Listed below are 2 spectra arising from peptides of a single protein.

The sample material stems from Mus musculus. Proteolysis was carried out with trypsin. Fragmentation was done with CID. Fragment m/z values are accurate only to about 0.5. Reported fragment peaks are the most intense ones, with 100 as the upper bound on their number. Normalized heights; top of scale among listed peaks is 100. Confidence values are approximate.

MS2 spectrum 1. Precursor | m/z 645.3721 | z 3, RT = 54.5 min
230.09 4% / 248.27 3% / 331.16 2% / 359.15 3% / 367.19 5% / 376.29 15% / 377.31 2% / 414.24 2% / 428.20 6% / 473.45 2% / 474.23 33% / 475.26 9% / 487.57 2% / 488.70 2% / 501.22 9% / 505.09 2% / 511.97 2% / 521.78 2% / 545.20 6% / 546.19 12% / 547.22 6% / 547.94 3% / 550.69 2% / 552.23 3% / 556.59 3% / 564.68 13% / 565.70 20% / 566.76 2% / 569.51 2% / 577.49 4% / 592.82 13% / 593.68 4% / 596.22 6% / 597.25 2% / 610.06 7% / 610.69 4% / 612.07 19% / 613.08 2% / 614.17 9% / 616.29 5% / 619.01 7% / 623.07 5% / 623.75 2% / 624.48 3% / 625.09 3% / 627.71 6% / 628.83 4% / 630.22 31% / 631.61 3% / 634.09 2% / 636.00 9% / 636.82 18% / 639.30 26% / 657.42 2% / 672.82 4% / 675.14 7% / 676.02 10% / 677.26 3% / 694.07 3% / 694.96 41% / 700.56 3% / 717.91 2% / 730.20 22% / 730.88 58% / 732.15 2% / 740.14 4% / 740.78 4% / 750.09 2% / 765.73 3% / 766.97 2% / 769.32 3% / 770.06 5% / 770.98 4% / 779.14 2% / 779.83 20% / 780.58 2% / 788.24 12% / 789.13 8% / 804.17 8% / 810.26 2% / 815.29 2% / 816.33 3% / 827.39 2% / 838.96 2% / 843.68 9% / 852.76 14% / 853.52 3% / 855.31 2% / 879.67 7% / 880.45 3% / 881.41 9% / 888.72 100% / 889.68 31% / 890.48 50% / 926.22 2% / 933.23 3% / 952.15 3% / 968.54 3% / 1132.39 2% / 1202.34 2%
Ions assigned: 376.29 [y1+] | 546.19 [y3+] | 788.24 [y10++] | 359.15 [b1+] | 474.23 [b2+] | 545.20 [b3+] | 501.22 [b5++] | 565.70 [b6++] | 630.22 [b7++] | 694.96 [b8++] | 730.20 [b9++] | 657.42 [y4-H2O+] | 636.82 [y7-H2O++] | 331.16 [a1+] | 639.30 [precursor-H2O+++] | 377.31 [y1+ iso1]
Suggested sequence: [+229.1629]-EDAVK[+229.1629]EEEAVK[+229.1629] (prob. 0.99)

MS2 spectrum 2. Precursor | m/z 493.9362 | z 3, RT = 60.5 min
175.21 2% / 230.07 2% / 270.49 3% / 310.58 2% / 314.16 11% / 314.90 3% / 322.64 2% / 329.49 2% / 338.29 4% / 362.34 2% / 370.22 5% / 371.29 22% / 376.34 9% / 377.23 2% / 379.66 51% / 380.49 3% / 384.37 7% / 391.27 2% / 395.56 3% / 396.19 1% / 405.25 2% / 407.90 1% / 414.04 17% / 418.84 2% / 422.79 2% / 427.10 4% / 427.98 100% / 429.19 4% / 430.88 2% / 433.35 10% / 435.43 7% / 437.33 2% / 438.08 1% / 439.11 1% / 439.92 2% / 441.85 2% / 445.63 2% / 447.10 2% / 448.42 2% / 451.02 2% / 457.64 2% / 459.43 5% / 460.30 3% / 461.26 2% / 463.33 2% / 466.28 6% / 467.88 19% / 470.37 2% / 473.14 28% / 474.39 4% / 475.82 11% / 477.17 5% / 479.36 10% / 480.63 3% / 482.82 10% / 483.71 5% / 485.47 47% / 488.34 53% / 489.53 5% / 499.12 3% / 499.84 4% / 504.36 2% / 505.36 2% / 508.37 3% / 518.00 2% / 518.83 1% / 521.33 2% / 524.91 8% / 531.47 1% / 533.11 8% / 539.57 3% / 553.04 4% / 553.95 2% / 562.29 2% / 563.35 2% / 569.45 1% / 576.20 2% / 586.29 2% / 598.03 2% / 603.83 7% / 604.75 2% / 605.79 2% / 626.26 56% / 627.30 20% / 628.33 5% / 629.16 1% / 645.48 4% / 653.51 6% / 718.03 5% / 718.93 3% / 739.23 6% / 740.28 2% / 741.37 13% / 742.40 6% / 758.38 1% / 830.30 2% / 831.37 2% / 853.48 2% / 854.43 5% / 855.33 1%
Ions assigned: 466.28 [y3+] | 626.26 [y4+] | 739.23 [y5+] | 741.37 [b5+] | 371.29 [b5++] | 854.43 [b6+] | 427.98 [b6++] | 740.28 [y5+ iso1] | 742.40 [b5+ iso1] | 855.33 [b6+ iso1]
Suggested sequence: [+229.1629]-VVAQNIC[+57.0215]QYR (prob. 0.99)

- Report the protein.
  Cell cycle and apoptosis regulator protein 2 (Ccar2, Q8VDP4).

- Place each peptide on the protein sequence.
  EDAVKEEEAVK (580-590), VVAQNICQYR (747-756).

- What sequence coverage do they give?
  covered=21; length=922 residues; coverage=2%